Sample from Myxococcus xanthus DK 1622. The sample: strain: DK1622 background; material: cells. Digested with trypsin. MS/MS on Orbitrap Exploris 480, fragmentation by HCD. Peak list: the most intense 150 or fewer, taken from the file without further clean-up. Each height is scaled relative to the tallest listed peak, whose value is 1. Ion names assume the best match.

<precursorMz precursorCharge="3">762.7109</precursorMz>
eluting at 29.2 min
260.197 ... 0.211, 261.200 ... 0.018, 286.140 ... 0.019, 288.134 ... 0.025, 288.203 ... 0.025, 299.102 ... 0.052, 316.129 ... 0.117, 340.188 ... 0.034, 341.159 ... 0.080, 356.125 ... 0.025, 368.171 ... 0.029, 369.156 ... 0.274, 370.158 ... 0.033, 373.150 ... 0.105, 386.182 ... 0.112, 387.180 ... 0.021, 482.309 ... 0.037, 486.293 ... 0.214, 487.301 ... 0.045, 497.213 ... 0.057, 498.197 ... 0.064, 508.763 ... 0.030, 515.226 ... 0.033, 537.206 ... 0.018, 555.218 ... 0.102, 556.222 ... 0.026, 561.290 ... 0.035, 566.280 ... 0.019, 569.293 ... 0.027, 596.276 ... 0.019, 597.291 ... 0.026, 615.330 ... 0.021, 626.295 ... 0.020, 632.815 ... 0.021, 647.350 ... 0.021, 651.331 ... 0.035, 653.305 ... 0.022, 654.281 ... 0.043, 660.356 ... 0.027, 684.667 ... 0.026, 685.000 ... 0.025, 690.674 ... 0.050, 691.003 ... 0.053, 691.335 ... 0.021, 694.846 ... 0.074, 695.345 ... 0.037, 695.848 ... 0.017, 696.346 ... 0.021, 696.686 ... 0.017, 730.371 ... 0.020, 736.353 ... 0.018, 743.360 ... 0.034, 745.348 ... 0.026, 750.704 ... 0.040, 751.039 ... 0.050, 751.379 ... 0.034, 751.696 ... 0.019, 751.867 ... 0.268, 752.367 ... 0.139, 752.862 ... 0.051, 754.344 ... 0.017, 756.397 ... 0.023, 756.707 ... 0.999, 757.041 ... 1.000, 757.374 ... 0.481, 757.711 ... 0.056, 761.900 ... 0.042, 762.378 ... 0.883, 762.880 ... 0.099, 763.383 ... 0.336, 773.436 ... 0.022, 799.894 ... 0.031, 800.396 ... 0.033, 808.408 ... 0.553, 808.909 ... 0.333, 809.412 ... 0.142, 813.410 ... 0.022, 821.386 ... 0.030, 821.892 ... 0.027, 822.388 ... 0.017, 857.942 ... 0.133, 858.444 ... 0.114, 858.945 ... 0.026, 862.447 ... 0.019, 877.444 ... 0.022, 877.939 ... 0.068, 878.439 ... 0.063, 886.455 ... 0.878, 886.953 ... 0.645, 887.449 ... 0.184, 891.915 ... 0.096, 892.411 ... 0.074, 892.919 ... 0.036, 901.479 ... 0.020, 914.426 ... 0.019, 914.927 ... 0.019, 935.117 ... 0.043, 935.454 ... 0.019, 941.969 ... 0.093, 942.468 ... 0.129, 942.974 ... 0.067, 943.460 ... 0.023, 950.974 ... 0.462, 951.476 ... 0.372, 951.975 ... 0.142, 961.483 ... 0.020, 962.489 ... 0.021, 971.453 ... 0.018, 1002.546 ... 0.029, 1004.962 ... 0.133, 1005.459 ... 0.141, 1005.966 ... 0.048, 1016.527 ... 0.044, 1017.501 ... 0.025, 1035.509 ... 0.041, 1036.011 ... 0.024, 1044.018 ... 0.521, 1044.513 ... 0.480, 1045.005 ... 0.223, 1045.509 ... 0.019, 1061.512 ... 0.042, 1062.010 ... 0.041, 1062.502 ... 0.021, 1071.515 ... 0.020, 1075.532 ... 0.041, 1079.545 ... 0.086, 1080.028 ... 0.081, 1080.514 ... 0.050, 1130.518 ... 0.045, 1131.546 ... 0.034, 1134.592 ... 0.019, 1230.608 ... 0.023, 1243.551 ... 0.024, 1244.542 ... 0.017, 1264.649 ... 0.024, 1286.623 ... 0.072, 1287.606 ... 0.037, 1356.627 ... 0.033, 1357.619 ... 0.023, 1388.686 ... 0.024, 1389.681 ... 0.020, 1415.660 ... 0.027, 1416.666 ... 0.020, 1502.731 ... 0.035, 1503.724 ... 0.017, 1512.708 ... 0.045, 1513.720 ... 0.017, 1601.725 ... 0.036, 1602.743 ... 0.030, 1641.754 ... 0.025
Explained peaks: 260.197: y2 +IK, 486.293: y4 +PE, 615.330: y5 +E, 1016.527: y8 +RMN, 508.763: y8++, 1131.546: y9 +D, 566.280: y9++, 1230.608: y10 +V, 651.331: y11++ +A, 1388.686: y12 +S, 694.846: y12++, 1502.731: y13 +N, 751.867: y13++, 808.408: y14++ +L, 857.942: y15++ +V, 886.455: y16++ +G, 950.974: y17++ +E, 1044.018: y18++ +W, 696.346: y18+++, 1079.545: y19++ +A, 386.182: b3 +QAW, 515.226: b4 +E, 743.360: y13-NH3++, 799.894: y14-NH3++, 877.444: y16-H2O++, 877.939: y16-NH3++, 941.969: y17-H2O++, 942.468: y17-NH3++, 1035.509: y18-NH3++, 368.171: b3-H2O, 369.156: b3-NH3, 497.213: b4-H2O, 498.197: b4-NH3, 555.218: b5-NH3, 653.305: b6-H2O, 654.281: b6-NH3, 891.915: b16-H2O++, 1004.962: b18-H2O++, 1061.512: b19-H2O++, 756.707: precursor-H2O+++, 286.140: EGV internal, 288.134: WE-CO internal, 316.129: WE internal, 340.188: PEI internal, 373.150: WEG internal, 261.200: y2 isotope, 370.158: b3-NH3 isotope, 556.222: b5-NH3 isotope, 695.345: y12++ isotope, 695.848: y12++ 2nd isotope, 696.686: y18+++ isotope, 752.367: y13++ isotope, 752.862: y13++ 2nd isotope, 757.041: precursor-H2O+++ isotope, 757.374: precursor-H2O+++ 2nd isotope, 757.711: precursor-H2O+++ 3rd isotope, 800.396: y14-NH3++ isotope, 808.909: y14++ isotope, 809.412: y14++ 2nd isotope, 858.444: y15++ isotope, 858.945: y15++ 2nd isotope, 878.439: y16-NH3++ isotope, 886.953: y16++ isotope, 887.449: y16++ 2nd isotope, 892.411: b16-H2O++ isotope, 892.919: b16-H2O++ 2nd isotope, 942.974: y17-NH3++ isotope, 951.476: y17++ isotope, 951.975: y17++ 2nd isotope, 1005.459: b18-H2O++ isotope, 1005.966: b18-H2O++ 2nd isotope, 1036.011: y18-NH3++ isotope, 1044.513: y18++ isotope, 1062.010: b19-H2O++ isotope, 1062.502: b19-H2O++ 2nd isotope, 1389.681: y12 isotope, 1503.724: y13 isotope
Best hit: QAWEGVLNSAVDRMNEPEIK [near certain, 99%]
Modifications: none | Elemental formula: C98H156N28O33S | Calculated monoisotopic mass: 2285.1110 Da | Precursor error: -0.1 ppm | Share of listed intensity explained: 76% | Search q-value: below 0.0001 | Protein's organism: Myxococcus xanthus | Measured neutral mass: 2285.111 Da